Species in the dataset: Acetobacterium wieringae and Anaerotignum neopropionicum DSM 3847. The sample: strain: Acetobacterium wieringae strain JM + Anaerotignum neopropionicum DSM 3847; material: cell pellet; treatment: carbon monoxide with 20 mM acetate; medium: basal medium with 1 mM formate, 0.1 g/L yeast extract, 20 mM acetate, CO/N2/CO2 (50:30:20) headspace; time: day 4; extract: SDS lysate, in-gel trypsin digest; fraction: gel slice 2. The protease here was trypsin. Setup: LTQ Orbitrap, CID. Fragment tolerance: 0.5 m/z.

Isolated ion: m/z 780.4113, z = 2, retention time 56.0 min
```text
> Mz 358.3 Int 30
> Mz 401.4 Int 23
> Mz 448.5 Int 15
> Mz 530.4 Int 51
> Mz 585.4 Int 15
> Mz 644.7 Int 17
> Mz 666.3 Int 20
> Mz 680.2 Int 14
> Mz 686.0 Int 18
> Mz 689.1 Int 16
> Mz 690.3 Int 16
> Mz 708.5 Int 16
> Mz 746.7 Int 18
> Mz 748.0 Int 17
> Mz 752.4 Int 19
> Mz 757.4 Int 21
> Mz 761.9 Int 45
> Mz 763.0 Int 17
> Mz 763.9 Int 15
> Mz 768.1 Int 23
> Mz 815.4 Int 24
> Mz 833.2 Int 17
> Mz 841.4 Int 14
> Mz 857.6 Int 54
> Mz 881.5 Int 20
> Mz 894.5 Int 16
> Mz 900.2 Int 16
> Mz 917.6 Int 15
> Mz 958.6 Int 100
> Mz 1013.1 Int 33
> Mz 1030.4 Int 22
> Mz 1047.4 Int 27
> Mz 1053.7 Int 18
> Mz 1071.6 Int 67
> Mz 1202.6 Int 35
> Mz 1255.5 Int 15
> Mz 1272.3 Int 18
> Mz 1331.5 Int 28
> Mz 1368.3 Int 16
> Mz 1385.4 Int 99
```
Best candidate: NNEMLTDVLELIR, probability 50%; NNEMITDVLELIR, probability 50%
Leucine and isoleucine cannot be told apart here.
Neutral mass: 1558.808 Da
Peak labels (best match):
```text
> Mz 358.3 Int 30 b3
> Mz 401.4 Int 23 y3
> Mz 448.5 Int 15 unknown
> Mz 530.4 Int 51 y4
> Mz 585.4 Int 15 b5-17
> Mz 644.7 Int 17 unknown
> Mz 666.3 Int 20 y11(2+)
> Mz 680.2 Int 14 unknown
> Mz 686.0 Int 18 unknown
> Mz 689.1 Int 16 unknown
> Mz 690.3 Int 16 unknown
> Mz 708.5 Int 16 unknown
> Mz 746.7 Int 18 unknown
> Mz 748.0 Int 17 unknown
> Mz 752.4 Int 19 unknown
> Mz 757.4 Int 21 unknown
> Mz 761.9 Int 45 unknown
> Mz 763.0 Int 17 unknown
> Mz 763.9 Int 15 unknown
> Mz 768.1 Int 23 unknown
> Mz 815.4 Int 24 unknown
> Mz 833.2 Int 17 unknown
> Mz 841.4 Int 14 unknown
> Mz 857.6 Int 54 y7
> Mz 881.5 Int 20 unknown
> Mz 894.5 Int 16 unknown
> Mz 900.2 Int 16 b8-17
> Mz 917.6 Int 15 b8
> Mz 958.6 Int 100 y8
> Mz 1013.1 Int 33 unknown
> Mz 1030.4 Int 22 b9
> Mz 1047.4 Int 27 unknown
> Mz 1053.7 Int 18 unknown
> Mz 1071.6 Int 67 y9
> Mz 1202.6 Int 35 y10
> Mz 1255.5 Int 15 b11-17
> Mz 1272.3 Int 18 unknown
> Mz 1331.5 Int 28 y11
> Mz 1368.3 Int 16 unknown
> Mz 1385.4 Int 99 b12
```